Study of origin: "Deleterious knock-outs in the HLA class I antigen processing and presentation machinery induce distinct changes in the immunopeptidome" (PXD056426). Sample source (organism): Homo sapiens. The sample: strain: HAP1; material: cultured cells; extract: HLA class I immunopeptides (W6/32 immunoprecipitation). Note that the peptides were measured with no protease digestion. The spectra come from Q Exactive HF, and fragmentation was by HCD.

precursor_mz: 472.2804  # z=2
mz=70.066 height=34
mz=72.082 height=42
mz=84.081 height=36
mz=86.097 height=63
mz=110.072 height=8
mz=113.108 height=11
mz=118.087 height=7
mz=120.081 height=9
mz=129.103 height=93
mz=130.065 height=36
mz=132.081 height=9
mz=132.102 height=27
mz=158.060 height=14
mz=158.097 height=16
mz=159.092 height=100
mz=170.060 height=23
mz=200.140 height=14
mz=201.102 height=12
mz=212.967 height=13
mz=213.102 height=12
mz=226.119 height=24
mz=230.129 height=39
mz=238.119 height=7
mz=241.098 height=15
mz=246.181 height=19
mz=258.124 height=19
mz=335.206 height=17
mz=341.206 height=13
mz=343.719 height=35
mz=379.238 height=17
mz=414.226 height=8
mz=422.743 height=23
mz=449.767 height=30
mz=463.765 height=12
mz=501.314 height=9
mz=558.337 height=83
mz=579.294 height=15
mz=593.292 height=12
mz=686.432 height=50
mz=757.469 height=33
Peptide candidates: {"WAKGIRNV": "99%"}
Modified residues: none
Calculated mass: 942.5399 Da
Mass error: +6.7 ppm
Cleavages seen: 5 of 7
From protein: Large ribosomal subunit protein eL31 (RPL31, P62899)
Neutral mass: 942.546 Da
Residues whose order the peaks leave open: I5-N7
Annotated peaks: 159.092: Imm-W, 558.337: y5, 86.097: Imm-L/I, 686.432: y6, 72.082: Imm-V, 230.129: a2, 84.081: Imm-K-NH3, 343.719: y6++, 757.469: y7, 258.124: b2, 379.238: y7++, 335.206: y6-NH3++, 200.140: internal-AK, 463.765: parent-NH3++, 501.314: y4, 118.087: y1